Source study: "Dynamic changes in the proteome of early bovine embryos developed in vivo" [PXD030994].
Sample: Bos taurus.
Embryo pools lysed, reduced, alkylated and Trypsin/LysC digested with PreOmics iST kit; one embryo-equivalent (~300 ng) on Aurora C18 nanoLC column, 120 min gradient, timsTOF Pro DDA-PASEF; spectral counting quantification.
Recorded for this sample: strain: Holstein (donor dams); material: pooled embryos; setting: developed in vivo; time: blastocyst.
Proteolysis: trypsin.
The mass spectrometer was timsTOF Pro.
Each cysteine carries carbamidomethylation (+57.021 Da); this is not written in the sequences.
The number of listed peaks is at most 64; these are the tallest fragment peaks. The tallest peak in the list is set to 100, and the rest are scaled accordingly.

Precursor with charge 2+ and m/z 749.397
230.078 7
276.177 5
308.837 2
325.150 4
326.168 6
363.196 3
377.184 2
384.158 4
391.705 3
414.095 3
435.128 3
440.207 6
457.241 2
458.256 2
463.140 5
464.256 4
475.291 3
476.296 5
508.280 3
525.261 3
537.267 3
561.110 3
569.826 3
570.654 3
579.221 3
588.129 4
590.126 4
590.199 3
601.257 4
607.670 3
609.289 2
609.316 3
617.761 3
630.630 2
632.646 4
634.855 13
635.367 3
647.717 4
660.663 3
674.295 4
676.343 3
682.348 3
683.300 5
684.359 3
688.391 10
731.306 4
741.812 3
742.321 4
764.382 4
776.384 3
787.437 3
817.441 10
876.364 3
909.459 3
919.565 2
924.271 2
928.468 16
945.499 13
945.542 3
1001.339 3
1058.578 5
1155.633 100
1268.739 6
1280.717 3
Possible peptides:
1) DNLPLQENVTVQK (high, 99%)
Mods: none
Molecular formula: C64H108N18O23
Theoretical neutral mass: 1496.7835 Da
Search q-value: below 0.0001
Source protein: Kinesin-like protein (KIF2C, A0AAF6DLX8)
Taxon: Bos taurus
Neutral mass: 1496.779 Da
Stretches of unproven order: D1-N2, N8-V9, T10-K13
Fragment ions: 230.078 b2 | 325.150 b3-H2O | 440.207 b4 | 458.256 y4-NH3 | 464.256 y8-H2O 2+ | 475.291 y4 | 634.855 y11 2+ | 688.391 y6 | 817.441 y7 | 928.468 y8-NH3 | 945.499 y8 | 1058.578 y9 | 1155.633 y10 | 1268.739 y11